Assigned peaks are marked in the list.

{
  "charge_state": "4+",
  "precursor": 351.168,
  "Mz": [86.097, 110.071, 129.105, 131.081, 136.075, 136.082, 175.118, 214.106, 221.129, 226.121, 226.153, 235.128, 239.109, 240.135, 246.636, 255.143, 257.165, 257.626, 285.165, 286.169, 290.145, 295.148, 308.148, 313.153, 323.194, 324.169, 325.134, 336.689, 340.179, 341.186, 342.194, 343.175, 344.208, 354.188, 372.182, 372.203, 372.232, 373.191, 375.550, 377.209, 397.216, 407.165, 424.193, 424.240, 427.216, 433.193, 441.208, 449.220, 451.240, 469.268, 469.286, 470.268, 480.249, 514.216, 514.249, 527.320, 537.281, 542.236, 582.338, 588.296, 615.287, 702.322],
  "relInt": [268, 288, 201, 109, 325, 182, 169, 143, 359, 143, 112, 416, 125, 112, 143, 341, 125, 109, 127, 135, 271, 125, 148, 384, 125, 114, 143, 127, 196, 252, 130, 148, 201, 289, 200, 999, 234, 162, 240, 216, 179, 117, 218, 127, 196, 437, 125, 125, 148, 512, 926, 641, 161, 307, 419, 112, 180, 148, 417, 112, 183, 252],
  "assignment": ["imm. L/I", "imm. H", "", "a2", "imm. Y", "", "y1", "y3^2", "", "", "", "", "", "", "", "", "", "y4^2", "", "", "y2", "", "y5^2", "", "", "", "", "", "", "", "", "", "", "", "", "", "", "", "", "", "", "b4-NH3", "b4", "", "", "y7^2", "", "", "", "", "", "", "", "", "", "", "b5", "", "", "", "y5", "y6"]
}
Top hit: GTHQLYSTSHDR
P(correct): 0.99
Calculated monoisotopic mass: 1400.6433 Da
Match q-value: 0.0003
Observed mass: 1400.643 Da

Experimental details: The analysed material came from Homo sapiens. Sample details: strain: 414C2 induced pluripotent stem cell line; material: cells. The digesting enzyme was trypsin. Data were collected on TripleTOF 5600.